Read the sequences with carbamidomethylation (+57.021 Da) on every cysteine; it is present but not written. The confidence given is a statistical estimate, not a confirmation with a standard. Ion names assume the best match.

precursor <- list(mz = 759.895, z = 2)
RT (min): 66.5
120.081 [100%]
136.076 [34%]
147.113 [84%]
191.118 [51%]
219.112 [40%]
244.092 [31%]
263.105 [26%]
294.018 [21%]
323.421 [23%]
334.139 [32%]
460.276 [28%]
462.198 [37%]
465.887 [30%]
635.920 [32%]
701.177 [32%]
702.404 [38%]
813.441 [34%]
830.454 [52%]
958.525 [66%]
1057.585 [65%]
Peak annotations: 147.113 y1; 460.276 y4; 702.404 y6; 830.454 y7; 958.525 y8; 1057.585 y9; 219.112 b2; 334.139 b3; 462.198 b4; 813.441 y7-NH3; 191.118 a2; 244.092 int. DQ; 263.105 int. FD; 120.081 imm F
First choice: AFDQVQQELEAIK (99%)
Mods: none
Elemental formula: C67H107N17O23
Calculated mass: 1517.7726 Da
Bonds covered: 8 of 12
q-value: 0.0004
Observed mass: 1517.775 Da

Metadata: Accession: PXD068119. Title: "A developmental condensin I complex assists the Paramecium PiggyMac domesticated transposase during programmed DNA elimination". The biological source of the sample is Paramecium tetraurelia. Digested with trypsin. Data were collected on timsTOF Pro 2.